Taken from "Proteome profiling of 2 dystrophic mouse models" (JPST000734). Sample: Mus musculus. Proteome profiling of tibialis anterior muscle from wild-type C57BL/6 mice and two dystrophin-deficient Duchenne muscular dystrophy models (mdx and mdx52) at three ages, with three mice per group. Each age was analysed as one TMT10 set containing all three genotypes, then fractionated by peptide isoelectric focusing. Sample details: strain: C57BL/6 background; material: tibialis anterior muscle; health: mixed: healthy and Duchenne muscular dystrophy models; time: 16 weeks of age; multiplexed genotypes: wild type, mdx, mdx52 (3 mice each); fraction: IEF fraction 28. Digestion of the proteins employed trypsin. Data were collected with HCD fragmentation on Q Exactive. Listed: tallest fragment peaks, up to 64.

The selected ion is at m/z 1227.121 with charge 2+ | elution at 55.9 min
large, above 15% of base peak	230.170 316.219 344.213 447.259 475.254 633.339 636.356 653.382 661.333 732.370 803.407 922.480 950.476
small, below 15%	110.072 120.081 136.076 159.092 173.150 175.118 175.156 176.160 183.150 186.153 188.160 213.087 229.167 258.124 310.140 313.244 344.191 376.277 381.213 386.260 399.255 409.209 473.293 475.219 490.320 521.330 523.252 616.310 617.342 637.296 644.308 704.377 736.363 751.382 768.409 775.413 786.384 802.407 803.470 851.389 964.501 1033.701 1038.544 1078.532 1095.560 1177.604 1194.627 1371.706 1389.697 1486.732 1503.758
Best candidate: (tmt)-NMWAAFPPDVGGNVDYK(tmt)N (prob. 99%)
Theoretical neutral mass: 2452.2251 Da | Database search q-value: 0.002 | Observed mass: 2452.227 Da | Order not fixed by the main ion series: P7-D9, G12-V14, K17-N18
Peak assignments:
- imm(F), 120.081
- imm(Y), 136.076
- imm(W), 159.092
- internal PD, 213.087
- tag ion, 230.170
- internal WA, 258.124
- internal PPD, 310.140
- a1, 316.219
- b1, 344.213
- internal PPDV, 409.209
- a2, 447.259
- y2-NH3, 473.293
- b2, 475.254
- y2, 490.320
- internal YK(tmt), 521.330
- internal PPDVGG, 523.252
- a3, 633.339
- y3-NH3, 636.356
- b3-NH3, 644.308
- y3, 653.382
- b3, 661.333
- a4, 704.377
- b4, 732.370
- y4-NH3, 751.382
- y4, 768.409
- a5, 775.413
- b5-NH3, 786.384
- b5, 803.407
- a6, 922.480
- b6, 950.476
- y6-NH3, 964.501
- y7, 1038.544
- y8-NH3, 1078.532
- y8, 1095.560
- y9-NH3, 1177.604
- y9, 1194.627
- y11-NH3, 1389.697
- y12-NH3, 1486.732
- y12, 1503.758